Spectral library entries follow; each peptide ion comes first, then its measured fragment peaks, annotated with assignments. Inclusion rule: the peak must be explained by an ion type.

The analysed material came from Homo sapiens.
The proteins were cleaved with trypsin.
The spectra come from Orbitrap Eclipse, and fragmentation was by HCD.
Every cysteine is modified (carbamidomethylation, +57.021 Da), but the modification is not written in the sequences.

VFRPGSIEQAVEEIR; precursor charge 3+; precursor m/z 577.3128
- 120.081  100 <imm F>
- 175.120  16 <y1>
- 219.148  17 <a2>
- 417.245  17 <y3>
- 507.770  26 <b9++>
- 546.289  59 <y4>
- 644.354  36 <b6>
- 645.355  60 <y5>
- 716.387  74 <y6>
- 757.435  33 <b7>
- 844.452  31 <y7>
- 886.480  34 <b8>
Confidence in the match: very strong, 99%

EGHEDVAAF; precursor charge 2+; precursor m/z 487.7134
- 120.081  100 <imm F>
- 166.086  98 <y1>
- 195.089  4 <internal-GH>
- 237.122  23 <y2>
- 284.605  4 <b5++>
- 306.118  6 <b3-H2O>
- 324.131  14 <b3>
- 453.175  7 <b4>
- 550.187  30 <b5-H2O>
- 568.199  26 <b5>
- 649.258  12 <b6-H2O>
- 667.269  33 <b6>
- 720.295  10 <b7-H2O>
- 738.302  41 <b7>
- 791.344  4 <b8-H2O>
- 809.346  11 <b8>
Confidence in the match: very strong, 99%

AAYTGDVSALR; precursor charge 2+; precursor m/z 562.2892
- 136.075  100 <imm Y>
- 143.081  12 <b2>
- 175.119  18 <y1>
- 237.123  12 <internal-YT-CO>
- 265.119  11 <internal-YT>
- 446.273  14 <y4>
- 482.249  5 <y9-H2O++>
- 517.766  7 <y10-H2O++>
- 545.341  17 <y5>
- 717.387  60 <y7>
- 818.437  55 <y8>
- 981.497  17 <y9>
Confidence in the match: very strong, 99%

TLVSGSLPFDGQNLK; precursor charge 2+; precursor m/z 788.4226
- 120.081  9 <imm F>
- 129.102  5 <y1-H2O>
- 147.112  4 <y1>
- 187.109  5 <internal-VS>
- 187.144  53 <a2>
- 197.125  2 <b2-H2O>
- 201.123  3 <internal-SL>
- 215.139  48 <b2>
- 232.092  4 <internal-SGS>
- 314.207  8 <b3>
- 374.240  5 <y3>
- 459.739  8 <y8++>
- 527.284  6 <b6-H2O>
- 545.232  3 <internal-PFDGQ>
- 559.319  21 <y5>
- 657.320  5 <y6-NH3>
- 659.274  4 <internal-PFDGQN>
- 674.346  11 <y6>
- 821.405  5 <y7>
- 901.450  9 <y8-NH3>
- 918.467  100 <y8>
- 1031.553  9 <y9>
- 1118.590  9 <y10>
- 1175.603  14 <y11>
- 1262.634  34 <y12>
- 1361.708  12 <y13>
Confidence in the match: very strong, 99%

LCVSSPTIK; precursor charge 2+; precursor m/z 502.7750
- 129.102  18 <y1-H2O>
- 130.087  6 <y1-NH3>
- 133.043  4 <imm C(cam)>
- 147.113  12 <y1>
- 199.108  4 <internal-PT>
- 215.138  3 <internal-TI>
- 232.111  25 <internal-CV-CO>
- 246.128  16 <a2>
- 260.106  8 <internal-CV>
- 260.198  8 <y2>
- 274.121  40 <b2>
- 437.232  4 <y8-H2O++>
- 437.725  4 <y8-NH3++>
- 440.289  3 <y4-H2O>
- 446.234  6 <y8++>
- 458.297  32 <y4>
- 545.327  12 <y5>
- 614.344  5 <y6-H2O>
- 632.361  77 <y6>
- 713.425  6 <y7-H2O>
- 731.428  100 <y7>
- 891.459  38 <y8>
Confidence in the match: very strong, 99%